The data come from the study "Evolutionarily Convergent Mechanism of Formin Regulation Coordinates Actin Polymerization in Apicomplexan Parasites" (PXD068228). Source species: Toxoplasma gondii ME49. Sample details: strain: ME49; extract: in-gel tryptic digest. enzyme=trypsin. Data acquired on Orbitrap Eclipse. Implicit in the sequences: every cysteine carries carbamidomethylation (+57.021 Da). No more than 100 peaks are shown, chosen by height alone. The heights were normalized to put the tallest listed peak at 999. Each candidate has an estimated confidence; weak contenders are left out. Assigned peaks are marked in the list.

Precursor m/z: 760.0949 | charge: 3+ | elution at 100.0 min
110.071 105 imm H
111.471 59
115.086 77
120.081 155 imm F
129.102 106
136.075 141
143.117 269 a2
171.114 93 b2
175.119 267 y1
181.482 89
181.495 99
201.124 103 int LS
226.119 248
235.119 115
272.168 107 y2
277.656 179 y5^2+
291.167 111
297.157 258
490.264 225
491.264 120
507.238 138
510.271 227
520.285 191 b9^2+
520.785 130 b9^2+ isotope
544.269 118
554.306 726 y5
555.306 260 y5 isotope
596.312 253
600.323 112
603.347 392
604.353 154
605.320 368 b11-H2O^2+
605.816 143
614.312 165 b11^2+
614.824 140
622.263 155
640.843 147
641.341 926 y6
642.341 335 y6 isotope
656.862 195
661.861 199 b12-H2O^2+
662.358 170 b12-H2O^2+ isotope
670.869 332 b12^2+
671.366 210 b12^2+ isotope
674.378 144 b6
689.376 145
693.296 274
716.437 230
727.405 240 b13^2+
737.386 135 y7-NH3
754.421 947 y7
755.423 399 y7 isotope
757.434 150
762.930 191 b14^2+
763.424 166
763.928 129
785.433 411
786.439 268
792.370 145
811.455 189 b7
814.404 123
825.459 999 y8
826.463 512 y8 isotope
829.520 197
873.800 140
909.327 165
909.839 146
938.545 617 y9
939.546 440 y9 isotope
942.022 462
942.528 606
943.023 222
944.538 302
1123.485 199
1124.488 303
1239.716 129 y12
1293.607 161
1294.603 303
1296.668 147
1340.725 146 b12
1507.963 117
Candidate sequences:
#1 GIDKLFHLDSTLLALSPNAPR: 90%
PTMs: none; Formula: C103H168N28O30; Mass error: +6.5 ppm; Bond coverage: 12 of 20; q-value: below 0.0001; Organism: Toxoplasma gondii
Likely also present: RPFEAAIPHFILQKEDTVDLLLTVDR/4 at m/z 759.92, with y4 490.264, y5 603.347, y6 716.437, b7 785.433, y7 829.520, y8 944.538